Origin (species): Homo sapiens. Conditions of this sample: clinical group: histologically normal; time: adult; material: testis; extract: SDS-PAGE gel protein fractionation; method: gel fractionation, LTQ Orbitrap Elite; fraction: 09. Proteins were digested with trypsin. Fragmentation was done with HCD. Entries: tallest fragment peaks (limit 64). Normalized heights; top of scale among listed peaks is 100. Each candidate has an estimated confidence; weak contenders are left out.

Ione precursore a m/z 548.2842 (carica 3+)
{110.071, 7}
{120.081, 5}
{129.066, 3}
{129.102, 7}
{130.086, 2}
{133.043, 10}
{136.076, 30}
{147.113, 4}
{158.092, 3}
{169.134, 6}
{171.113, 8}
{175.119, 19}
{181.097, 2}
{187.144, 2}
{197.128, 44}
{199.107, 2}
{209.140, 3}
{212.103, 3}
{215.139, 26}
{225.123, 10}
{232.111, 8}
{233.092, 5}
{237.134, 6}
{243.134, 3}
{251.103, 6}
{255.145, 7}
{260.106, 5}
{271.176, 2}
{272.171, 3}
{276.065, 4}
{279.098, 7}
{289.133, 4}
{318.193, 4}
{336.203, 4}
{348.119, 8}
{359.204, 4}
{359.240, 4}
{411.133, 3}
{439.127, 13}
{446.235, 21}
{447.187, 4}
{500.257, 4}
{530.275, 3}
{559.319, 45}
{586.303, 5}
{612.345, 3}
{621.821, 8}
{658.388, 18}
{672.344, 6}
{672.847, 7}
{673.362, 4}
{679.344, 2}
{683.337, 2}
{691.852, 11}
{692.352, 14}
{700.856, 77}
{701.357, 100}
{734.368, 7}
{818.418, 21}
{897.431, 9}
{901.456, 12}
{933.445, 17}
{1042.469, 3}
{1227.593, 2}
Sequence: [Acetyl]-SIGTANRPMGAGEALR
Estimated confidence: 99%
Mods: acetylation on the N-terminus
Molecular formula: C67H115N23O23S
Share of listed intensity explained: 45%
Bond coverage: 8 of 15
Order taken from the database: S1-I2, N6-R7, P8-M9, G10-E13, A14-L15
Assigned peaks: 158.092 is y1-17, 175.119 is y1, 215.139 is a2, 225.123 is b2-18, 243.134 is b2, 260.106 is int(MGA), 271.176 is y2-17, 359.240 is y3, 586.303 is y11^2, 621.821 is y12^2, 672.344 is y13^2, 672.847 is y13^2 isotope, 673.362 is y7, 691.852 is y14-18^2, 692.352 is y14-18^2 isotope, 700.856 is y14^2, 701.357 is y14^2 isotope, 901.456 is y9